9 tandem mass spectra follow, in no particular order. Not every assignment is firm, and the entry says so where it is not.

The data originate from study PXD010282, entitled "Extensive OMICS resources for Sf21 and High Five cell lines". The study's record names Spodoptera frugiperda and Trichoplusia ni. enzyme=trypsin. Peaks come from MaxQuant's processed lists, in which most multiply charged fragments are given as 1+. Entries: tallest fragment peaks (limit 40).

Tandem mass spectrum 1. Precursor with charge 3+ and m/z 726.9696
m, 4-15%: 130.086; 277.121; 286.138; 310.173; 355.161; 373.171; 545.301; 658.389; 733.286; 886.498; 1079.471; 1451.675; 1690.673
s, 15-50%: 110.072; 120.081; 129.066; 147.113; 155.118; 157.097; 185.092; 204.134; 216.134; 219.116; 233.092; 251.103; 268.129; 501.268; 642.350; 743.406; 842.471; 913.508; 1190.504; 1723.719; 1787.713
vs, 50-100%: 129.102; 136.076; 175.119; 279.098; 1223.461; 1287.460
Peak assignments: y1 (175.119), y10 (1287.460), y14 (1690.673), y15 (1787.713), b2 (279.098), y10-CH4SO (1223.461), y15-CH4SO (1723.719), a2 (251.103), int. PST-H2O (268.129), int. PST (286.138), int. PSTS (373.171), int. PSTSK (501.268), imm. Y (136.076)
Possible sequences: {"YDLPSTSKPYDDNDM[Oxidation]MDR": "55%", "YDLPSTSKPYDDNDMM[Oxidation]DR": "30%"}
The peaks do not settle the modification site.
Neutral mass: 2177.887 Da

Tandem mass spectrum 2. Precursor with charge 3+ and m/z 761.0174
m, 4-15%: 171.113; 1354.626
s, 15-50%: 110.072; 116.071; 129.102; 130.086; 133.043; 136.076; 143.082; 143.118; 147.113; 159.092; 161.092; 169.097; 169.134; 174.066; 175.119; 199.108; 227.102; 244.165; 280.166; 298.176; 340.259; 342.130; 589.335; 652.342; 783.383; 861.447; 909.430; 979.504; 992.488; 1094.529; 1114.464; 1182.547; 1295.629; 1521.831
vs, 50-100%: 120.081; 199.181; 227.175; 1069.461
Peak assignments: y1 (175.119), y6 (652.342), y7 (783.383), y9 (979.504), y12 (1354.626), a2 (161.092), int. PED (342.130), imm. H (110.072), imm. F (120.081), imm. C(cam) (133.043)
Possible sequences: {"STPEDIFHC[Carbamidomethyl]QSPVMSATFAR": "90%"}
Chemical formula: C98H149N27O32S2
Cleavages seen: 5 of 19
Neutral mass: 2280.030 Da
Order not fixed by the main ion series: S1-H8, C9-S11, P12-V13, S15-A19

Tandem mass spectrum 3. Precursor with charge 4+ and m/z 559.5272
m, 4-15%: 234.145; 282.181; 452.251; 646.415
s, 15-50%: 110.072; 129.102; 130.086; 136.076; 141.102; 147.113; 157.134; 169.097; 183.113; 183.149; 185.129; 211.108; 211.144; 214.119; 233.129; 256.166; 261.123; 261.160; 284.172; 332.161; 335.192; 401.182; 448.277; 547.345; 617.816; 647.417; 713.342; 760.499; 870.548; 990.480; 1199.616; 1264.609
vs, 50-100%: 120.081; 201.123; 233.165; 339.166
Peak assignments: y1 (147.113), y2 (284.172), y10 (1264.609), b2 (185.129), y1-H2O (129.102), y1-NH3 (130.086), a2 (157.134), imm. H (110.072), imm. Y (136.076)
Possible sequences: {"LAEPYASAPALEDVC[Carbamidomethyl]HNIHK": "60%"}
Neutral mass: 2234.080 Da

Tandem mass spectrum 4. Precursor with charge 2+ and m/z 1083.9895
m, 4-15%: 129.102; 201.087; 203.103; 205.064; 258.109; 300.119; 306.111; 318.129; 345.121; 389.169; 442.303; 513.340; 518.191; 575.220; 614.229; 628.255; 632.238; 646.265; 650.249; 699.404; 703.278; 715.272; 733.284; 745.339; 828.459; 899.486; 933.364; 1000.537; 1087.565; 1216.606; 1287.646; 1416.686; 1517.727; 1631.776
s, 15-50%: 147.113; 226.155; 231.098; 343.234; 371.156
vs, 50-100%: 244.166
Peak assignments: y1 (147.113), y2 (244.166), y3 (343.234), y4 (442.303), y5 (513.340), y7 (699.404), y9 (899.486), y10 (1000.537), y11 (1087.565), y12 (1216.606), y13 (1287.646), y14 (1416.686), y15 (1517.727), y17 (1631.776), b2 (231.098), b3 (318.129), b4 (389.169), b7 (650.249), y1-H2O (129.102), y2-H2O (226.155), b3-H2O (300.119), b4-H2O (371.156), b5-H2O (518.191), b7-H2O (632.238), b8-H2O (733.284), b10-H2O (933.364), a2 (203.103), int. EA (201.087), int. M[Oxidation]G (205.064), int. AEG (258.109), int. SAM[Oxidation] (306.111)
Possible sequences: {"TESAM[Oxidation]GGTEAESTAEGEAVVPK": "99%"}
Chemical formula: C87H143N23O39S
Cleavages seen: 17 of 21
Neutral mass: 2165.964 Da
Order not fixed by the main ion series: T1-E2, A14-E15, G16-E17

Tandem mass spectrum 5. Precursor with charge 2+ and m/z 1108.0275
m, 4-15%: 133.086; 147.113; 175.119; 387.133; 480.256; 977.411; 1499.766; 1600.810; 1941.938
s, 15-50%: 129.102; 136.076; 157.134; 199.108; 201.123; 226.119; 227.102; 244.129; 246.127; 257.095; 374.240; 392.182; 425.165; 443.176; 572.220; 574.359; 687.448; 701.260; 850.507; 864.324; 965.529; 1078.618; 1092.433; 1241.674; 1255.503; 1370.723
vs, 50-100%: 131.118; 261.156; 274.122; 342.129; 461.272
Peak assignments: y1 (147.113), y2 (261.156), y3 (374.240), y4 (461.272), y5 (574.359), y6 (687.448), y7 (850.507), y8 (965.529), y9 (1078.618), y10 (1241.674), y11 (1370.723), y12 (1499.766), y13 (1600.810), y16 (1941.938), b2 (274.122), y1-H2O (129.102), y2-NH3 (244.129), a2 (246.127), int. PE-CO (199.108), int. IS (201.123), int. PE (227.102), int. PED (342.129), int. C[Carbamidomethyl]PE (387.133), int. YID (392.182), int. PEDT (443.176), int. PEDTE (572.220), int. PEDTEE (701.260), imm. Y (136.076)
Possible sequences: {"LC[Carbamidomethyl]PEDTEEYIDYLISINK": "99%"}
Chemical formula: C98H151N21O35S
Cleavages seen: 14 of 17
Neutral mass: 2214.040 Da
Order not fixed by the main ion series: L1-C2, P3-D5

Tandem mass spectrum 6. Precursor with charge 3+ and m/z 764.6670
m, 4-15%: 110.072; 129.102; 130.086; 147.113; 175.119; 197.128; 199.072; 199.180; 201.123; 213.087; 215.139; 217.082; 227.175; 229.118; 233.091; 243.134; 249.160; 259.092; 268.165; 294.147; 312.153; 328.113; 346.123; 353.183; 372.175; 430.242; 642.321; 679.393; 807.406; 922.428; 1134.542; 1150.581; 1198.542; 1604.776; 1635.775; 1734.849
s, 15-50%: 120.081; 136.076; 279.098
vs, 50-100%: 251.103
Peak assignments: y1 (147.113), y2 (294.147), y6 (807.406), y7 (922.428), y9 (1198.542), b2 (279.098), y1-H2O (129.102), y1-NH3 (130.086), y9-CH4SO (1134.542), y13-CH4SO (1604.776), a2 (251.103), int. ES-H2O (199.072), int. EV-CO (201.123), int. EI-CO (215.139), int. ES (217.082), int. EV (229.118), int. EI (243.134), int. EE (259.092), int. ESE-H2O (328.113), int. ESE (346.123), int. EIE (372.175), imm. F (120.081), imm. Y (136.076)
Possible sequences: {"DYESEIEEVFEDDRELM[Oxidation]K": "90%"}
Chemical formula: C97H146N22O40S
Cleavages seen: 6 of 17
Organism: Spodoptera frugiperda
Neutral mass: 2290.979 Da
Order not fixed by the main ion series: D1-Y2, E3-V9, F10-E11, D13-L16

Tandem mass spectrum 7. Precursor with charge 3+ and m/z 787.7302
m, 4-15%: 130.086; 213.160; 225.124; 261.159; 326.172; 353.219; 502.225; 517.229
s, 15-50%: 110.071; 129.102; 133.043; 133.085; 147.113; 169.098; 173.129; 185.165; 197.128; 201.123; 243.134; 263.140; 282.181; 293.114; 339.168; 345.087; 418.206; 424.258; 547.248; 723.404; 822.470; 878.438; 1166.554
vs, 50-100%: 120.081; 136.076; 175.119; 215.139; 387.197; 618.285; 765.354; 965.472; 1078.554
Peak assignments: y1 (175.119), y3 (418.206), y4 (547.248), y5 (618.285), y6 (765.354), y7 (878.438), y8 (965.472), y9 (1078.554), b3 (282.181), b8 (723.404), b9 (822.470), b12-H2O (1166.554), int. PA (169.098), int. LS-CO (173.129), int. VL-CO (185.165), int. LS (201.123), int. VL (213.160), int. LF (261.159), int. PALA (353.219), int. PALAA (424.258), imm. F (120.081), imm. C(cam) (133.043)
Possible sequences: {"LPALAAADVC[Carbamidomethyl]DSVLSLFAENER": "99%"}
Chemical formula: C102H165N27O35S
Cleavages seen: 11 of 21
Neutral mass: 2360.169 Da
Order not fixed by the main ion series: L1-A3, L4-D8, C10-V13, N20-E21

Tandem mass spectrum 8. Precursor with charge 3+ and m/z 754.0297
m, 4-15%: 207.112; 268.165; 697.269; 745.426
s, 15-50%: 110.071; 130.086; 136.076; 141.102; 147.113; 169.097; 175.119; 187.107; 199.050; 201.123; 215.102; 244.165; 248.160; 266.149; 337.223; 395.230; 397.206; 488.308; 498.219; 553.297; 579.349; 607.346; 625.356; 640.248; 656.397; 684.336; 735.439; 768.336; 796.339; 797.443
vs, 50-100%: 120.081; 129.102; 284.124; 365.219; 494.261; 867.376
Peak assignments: y1 (147.113), y2 (248.160), y3 (395.230), y5 (553.297), y6 (684.336), b6 (640.248), b7 (697.269), b8 (796.339), b9 (867.376), y1-NH3 (130.086), a2 (129.102), int. VAP (268.165), int. PAD (284.124), int. PADVD (498.219), imm. H (110.071), imm. F (120.081)
Possible sequences: {"GVC[Carbamidomethyl]DHAGVAPADVDVLMGTFTK": "90%"}
Chemical formula: C97H154N26O32S2
Cleavages seen: 9 of 21
Neutral mass: 2259.067 Da
Order not fixed by the main ion series: G1-A6, P10-L16, G18-T19

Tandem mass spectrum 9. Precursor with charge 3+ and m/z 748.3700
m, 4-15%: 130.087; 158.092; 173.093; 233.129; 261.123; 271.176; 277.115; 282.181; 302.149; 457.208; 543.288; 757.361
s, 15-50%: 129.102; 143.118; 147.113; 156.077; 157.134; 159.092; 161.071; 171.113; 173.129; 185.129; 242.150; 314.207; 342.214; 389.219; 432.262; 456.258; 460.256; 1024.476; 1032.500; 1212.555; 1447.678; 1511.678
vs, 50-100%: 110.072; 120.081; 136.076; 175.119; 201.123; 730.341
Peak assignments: y1 (175.119), y4 (456.258), y5 (543.288), y13 (1511.678), b2 (201.123), b3 (314.207), y1-NH3 (158.092), y13-CH4SO (1447.678), a2 (173.129), imm. H (110.072), imm. F (120.081)
Possible sequences: {"SLLFTAVPEEDHTM[Oxidation]ISPPSR": "90%"}
Chemical formula: C98H155N25O33S
Cleavages seen: 6 of 19
Organism: Spodoptera frugiperda
Neutral mass: 2242.088 Da
Order not fixed by the main ion series: S1-L2, F4-V7, P8-I15, P17-S19